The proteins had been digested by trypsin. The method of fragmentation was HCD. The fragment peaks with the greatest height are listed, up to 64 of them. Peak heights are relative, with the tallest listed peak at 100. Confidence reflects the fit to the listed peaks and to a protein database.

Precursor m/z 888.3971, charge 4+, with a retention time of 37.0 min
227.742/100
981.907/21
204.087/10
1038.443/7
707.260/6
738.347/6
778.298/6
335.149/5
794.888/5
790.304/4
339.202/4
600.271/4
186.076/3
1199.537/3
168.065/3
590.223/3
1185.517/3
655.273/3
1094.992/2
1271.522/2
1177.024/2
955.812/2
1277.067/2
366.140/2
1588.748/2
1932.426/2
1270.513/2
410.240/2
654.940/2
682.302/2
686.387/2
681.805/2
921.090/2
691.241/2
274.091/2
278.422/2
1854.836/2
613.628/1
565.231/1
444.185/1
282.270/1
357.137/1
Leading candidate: NSEC(cam)VAEPIQAYIIPSGDAHQSEYIAPC(cam)DC(cam)R
Estimated probability: 90%
Other candidates: nothing close
PTMs: carbamidomethylation on C4, carbamidomethylation on C28 and carbamidomethylation on C30; Calculated mass: 3549.5599 Da; Precursor error: -0.2 ppm; Share of listed intensity explained: 32%; Cleavages seen: 10 of 30; Neutral mass: 3549.559 Da
Fragment ions:
335.15 → y2
707.26 → y5
778.30 → y6
1270.51 → y10
981.91 → y17++
654.94 → y17+++
1038.44 → y18++
1094.99 → y19++
921.09 → y24+++
590.22 → b5
790.30 → b7
1199.54 → b11
339.20 → internal-PIQ
410.24 → internal-PIQA
686.39 → internal-PIQAYI
655.27 → y17+++ isotope
1271.52 → y10 isotope